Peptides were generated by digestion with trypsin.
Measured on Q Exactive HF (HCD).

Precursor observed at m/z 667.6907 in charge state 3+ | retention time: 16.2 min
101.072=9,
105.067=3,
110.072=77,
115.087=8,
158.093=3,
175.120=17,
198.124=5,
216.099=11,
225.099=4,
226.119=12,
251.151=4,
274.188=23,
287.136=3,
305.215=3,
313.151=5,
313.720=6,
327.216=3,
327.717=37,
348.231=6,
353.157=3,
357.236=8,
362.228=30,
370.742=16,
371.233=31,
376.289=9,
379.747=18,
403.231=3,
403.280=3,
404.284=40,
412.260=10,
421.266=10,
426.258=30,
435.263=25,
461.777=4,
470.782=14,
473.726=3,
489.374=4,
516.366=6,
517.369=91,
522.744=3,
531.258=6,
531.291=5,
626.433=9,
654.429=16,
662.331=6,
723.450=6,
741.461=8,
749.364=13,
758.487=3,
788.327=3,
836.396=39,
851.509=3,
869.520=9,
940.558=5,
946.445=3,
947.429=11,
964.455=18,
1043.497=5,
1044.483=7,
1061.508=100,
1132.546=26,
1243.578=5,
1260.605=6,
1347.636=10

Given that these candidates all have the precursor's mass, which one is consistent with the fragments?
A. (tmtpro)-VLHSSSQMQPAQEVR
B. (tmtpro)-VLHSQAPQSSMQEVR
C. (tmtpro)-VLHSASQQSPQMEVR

The answer is (tmtpro)-VLHSQAPQSSMQEVR, option B.

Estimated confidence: high, 99%
Matched peaks: 175.120 y1; 274.188 y2; 403.231 y3; 531.291 y4; 662.331 y5; 749.364 y6; 836.396 y7; 964.455 y8; 1061.508 y9; 531.258 y9++; 1132.546 y10; 1260.605 y11; 1347.636 y12; 404.284 b1; 517.369 b2; 654.429 b3; 327.717 b3++; 741.461 b4; 371.233 b4++; 869.520 b5; 435.263 b5++; 940.558 b6; 470.782 b6++; 158.093 y1-NH3; 946.445 y8-H2O; 947.429 y8-NH3; 473.726 y8-H2O++; 1043.497 y9-H2O; 1044.483 y9-NH3; 522.744 y9-NH3++; 1243.578 y11-NH3; 723.450 b4-H2O; 362.228 b4-H2O++; 851.509 b5-H2O; 426.258 b5-H2O++; 461.777 b6-H2O++; 376.289 a1; 489.374 a2; 626.433 a3; 198.124 int. PQ-CO; 216.099 int. SQ; 225.099 int. HS; 226.119 int. PQ; 251.151 int. LH; 287.136 int. SQA; 313.151 int. PQS; 353.157 int. HSQ; 101.072 imm(Q); 110.072 imm(H); 305.215 whole tag